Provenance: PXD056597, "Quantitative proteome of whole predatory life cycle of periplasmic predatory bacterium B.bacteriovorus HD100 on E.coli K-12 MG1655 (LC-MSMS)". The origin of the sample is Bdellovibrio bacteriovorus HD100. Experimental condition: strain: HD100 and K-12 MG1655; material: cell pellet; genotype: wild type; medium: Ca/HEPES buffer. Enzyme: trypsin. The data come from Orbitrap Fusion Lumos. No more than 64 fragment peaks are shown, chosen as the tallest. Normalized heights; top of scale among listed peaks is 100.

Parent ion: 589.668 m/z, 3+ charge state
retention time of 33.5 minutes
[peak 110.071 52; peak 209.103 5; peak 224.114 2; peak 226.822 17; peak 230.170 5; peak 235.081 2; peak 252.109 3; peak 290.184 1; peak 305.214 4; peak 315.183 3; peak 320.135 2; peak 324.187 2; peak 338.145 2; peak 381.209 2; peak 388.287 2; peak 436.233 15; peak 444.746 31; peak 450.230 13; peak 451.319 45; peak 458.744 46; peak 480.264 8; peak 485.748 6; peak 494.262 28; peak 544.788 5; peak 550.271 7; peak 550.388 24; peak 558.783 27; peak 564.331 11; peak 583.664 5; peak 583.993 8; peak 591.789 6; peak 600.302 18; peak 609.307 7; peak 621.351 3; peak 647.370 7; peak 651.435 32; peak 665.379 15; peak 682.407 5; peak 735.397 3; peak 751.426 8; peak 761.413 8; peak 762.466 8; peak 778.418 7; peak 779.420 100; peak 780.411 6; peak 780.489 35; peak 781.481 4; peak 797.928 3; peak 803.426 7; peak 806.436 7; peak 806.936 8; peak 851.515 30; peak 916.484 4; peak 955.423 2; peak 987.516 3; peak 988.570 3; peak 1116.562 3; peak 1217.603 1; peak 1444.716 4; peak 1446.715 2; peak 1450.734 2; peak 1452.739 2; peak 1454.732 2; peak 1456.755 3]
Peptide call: (+304.21)-TGTTNHAETVK(+304.21) [0.99]
Formula: C63[13C]14H129N17[15N]4O25
Theoretical neutral mass: 1765.9820 Da
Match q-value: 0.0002
Protein match: Peptide methionine sulfoxide reductase MsrA (msrA, Q6MP12)
Location: 81-91
Neutral mass: 1765.982 Da
Order not fixed by the main ion series: T1-T3
Identified fragments: b5 = 779.420, H immonium = 110.071, b6^2 = 458.744, y1 = 451.319, y3 = 651.435, y5 = 851.515, b7^2 = 494.262, b8^2 = 558.783, y2 = 550.388, b9-H2O^2 = 600.302, b4 = 665.379, b6-NH3^2 = 450.230, b3 = 564.331, a5 = 751.426, y4-H2O = 762.466, parent-NH3^3 = 583.993, b5-H2O = 761.413, b9^2 = 609.307, b8-NH3^2 = 550.271, b4-H2O = 647.370, b7-NH3^2 = 485.748, parent-H2O^3 = 583.664, int HA = 209.103, tag ion = 305.214, b6 = 916.484, y6 = 988.570, b8 = 1116.562, int NH = 252.109, b7 = 987.516, int NH-CO = 224.114, int HAE-H2O = 320.135, int HAE = 338.145, b9 = 1217.603